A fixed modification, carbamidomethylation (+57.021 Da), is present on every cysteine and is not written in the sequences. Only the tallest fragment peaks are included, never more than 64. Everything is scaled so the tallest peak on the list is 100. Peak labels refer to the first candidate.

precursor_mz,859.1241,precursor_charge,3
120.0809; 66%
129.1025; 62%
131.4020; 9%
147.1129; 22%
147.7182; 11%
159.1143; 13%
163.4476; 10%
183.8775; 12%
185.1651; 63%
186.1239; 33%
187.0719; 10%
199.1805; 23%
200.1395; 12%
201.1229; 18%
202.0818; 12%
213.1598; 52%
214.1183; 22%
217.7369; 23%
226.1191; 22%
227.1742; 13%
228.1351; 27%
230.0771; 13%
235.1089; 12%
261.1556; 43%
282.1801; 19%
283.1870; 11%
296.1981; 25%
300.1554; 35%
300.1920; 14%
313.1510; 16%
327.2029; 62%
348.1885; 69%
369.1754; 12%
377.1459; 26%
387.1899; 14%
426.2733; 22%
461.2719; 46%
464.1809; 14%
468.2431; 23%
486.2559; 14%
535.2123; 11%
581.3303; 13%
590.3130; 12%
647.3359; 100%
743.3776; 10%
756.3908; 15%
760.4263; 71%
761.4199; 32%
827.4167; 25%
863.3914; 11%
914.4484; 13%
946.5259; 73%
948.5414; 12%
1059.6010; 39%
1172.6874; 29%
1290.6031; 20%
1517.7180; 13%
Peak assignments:
- 647.34: y6
- 946.53: y9
- 760.43: y7
- 348.19: y3
- 120.08: imm F
- 185.17: a2
- 327.20: b3
- 129.10: y1-H2O
- 213.16: b2
- 461.27: y4
- 261.16: y2
- 1059.60: y10
- 300.16: internal-IGE
- 186.12: internal-NV-CO
- 1172.69: y11
- 228.14: internal-LN
- 377.15: internal-FDN
- 827.42: b8
- 199.18: internal-IL-CO
- 426.27: b4
- 147.11: y1
- 214.12: internal-NV
- 1290.60: b12
- 282.18: internal-ISV-H2O
- 201.12: internal-IS
- 756.39: b7
- 300.19: internal-ISV
- 464.18: internal-SFDN
- 387.19: internal-GEIS
- 914.45: b9
- 230.08: internal-DN
- 227.17: internal-IL
- 202.08: internal-SN
- 235.11: internal-SF
- 590.31: y5
- 200.14: internal-LN-CO
- 187.07: internal-GE
Top hit: VLNVDSQASFDNILISVIGEISNK
Confidence in the match: confident, 99%
Chemical formula: C113H187N29O39 | Precursor mass error: -1.4 ppm | Matched intensity: 80% | Bonds covered: 17 of 23

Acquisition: Sample origin: Aspergillus fumigatus CEA10. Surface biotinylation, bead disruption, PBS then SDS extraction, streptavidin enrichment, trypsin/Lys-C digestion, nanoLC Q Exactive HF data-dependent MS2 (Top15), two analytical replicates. Recorded for this sample: strain: CEA10; extract: SDS buffer extract. Protein digestion was performed with trypsin. The spectra were recorded on Q Exactive HF.